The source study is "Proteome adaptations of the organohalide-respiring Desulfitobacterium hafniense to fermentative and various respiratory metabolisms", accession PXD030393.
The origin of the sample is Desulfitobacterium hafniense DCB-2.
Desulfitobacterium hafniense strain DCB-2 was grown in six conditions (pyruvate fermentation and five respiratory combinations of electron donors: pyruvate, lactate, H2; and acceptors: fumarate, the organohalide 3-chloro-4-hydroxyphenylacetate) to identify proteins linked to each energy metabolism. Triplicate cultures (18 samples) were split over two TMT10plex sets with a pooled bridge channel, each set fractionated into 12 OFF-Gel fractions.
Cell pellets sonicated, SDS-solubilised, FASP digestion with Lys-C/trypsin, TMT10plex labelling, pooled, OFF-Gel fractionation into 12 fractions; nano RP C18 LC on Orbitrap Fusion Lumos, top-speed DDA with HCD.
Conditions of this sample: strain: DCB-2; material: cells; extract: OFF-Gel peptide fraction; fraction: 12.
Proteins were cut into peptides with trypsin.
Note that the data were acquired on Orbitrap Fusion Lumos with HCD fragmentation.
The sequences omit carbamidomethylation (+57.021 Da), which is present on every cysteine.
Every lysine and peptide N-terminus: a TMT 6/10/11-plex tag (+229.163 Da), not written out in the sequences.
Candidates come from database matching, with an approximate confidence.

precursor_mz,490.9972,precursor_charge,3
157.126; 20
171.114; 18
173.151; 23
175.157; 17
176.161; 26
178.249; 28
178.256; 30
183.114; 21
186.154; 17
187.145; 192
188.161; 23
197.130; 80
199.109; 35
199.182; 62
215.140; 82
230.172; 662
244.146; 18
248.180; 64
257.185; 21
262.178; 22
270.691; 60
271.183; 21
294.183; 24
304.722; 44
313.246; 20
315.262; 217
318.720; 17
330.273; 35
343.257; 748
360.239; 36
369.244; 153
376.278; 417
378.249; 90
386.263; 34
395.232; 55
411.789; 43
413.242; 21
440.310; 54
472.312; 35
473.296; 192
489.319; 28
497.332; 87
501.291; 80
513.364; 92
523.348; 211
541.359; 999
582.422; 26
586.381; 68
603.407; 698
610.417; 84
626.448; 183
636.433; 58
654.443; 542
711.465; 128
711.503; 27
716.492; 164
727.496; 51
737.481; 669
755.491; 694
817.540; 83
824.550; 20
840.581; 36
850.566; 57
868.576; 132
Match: LPTITLLNK, probability 99%
Modified residues: only the fixed ones; Error: +7.5 ppm; Intensity explained: 83%; Cleavages seen: 7 of 8; Protein match: RNAP delta factor (Dhaf_4845, B8FZ88); Position in protein: 91-99; Order taken from the database: L7-N8
What each peak is:
171.114,internal PT-CO
187.145,internal TI-CO
197.130,internal TI-H2O
199.109,internal PT
215.140,internal TI
230.172,cleaved tag
315.262,a1
343.257,b1
376.278,y1
413.242,internal PTIT
440.310,b2
472.312,y2-H2O
473.296,y2-NH3
513.364,a3
523.348,b3-H2O
541.359,b3
586.381,y3-NH3
603.407,y3
626.448,a4
636.433,b4-H2O
654.443,b4
716.492,y4
727.496,a5
737.481,b5-H2O
755.491,b5
817.540,y5
840.581,a6
850.566,b6-H2O
868.576,b6